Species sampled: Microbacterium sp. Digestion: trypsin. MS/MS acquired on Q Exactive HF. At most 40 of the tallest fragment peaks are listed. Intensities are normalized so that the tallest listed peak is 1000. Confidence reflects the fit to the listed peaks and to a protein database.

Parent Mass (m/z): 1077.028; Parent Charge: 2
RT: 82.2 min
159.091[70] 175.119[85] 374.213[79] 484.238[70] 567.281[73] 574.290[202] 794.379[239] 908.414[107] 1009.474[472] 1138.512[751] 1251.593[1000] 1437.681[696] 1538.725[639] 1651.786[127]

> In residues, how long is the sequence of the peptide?
Residues: 19.

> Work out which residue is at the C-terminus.
Arginine (R)

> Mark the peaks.
175.119: y1+, 374.213: y3+, 574.290: y5+, 794.379: y7+, 908.414: y8+, 1009.474: y9+, 1138.512: y10+, 1251.593: y11+, 1437.681: y12+, 1538.725: y13+, 1651.786: y14+, 484.238: b5-H2O+, 159.091: W immonium

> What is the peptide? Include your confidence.
1. LASETLTWLETNGYAEQAR (near certain, 99%)

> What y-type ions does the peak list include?
y1, y3, y5, y7, y8, y9, y10, y11, y12, y13 and y14.

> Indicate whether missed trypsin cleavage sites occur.
No missed sites.

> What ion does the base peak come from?
That peak, m/z 1251.593, is y11+: the last 11 residues (LETNGYAEQAR), charge 1+.

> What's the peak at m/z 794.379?
The m/z 794.379 peak is y7+, meaning the last 7 residues (GYAEQAR), charge 1+.